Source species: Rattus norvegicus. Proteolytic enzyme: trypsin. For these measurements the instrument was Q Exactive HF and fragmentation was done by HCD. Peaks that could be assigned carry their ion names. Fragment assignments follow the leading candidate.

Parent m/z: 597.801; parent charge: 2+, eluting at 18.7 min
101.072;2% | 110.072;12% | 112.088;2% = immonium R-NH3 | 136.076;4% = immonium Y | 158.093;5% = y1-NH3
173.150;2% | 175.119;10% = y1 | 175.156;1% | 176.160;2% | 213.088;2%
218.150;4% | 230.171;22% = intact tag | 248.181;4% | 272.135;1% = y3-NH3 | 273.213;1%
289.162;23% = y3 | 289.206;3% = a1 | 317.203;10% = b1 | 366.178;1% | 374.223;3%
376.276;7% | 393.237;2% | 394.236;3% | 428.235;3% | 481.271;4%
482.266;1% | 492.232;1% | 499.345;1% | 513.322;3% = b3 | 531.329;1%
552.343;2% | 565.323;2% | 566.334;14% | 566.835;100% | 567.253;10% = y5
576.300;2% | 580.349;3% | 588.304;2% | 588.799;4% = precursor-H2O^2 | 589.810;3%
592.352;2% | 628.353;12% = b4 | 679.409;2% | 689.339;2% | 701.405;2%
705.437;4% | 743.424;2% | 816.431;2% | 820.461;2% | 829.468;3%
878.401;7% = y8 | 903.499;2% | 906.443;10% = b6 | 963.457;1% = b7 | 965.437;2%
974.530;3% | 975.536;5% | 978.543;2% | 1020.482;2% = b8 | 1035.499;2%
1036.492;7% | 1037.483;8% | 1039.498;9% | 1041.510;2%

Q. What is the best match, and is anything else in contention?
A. [TMT6plex]-SPVDYDGGR - 98%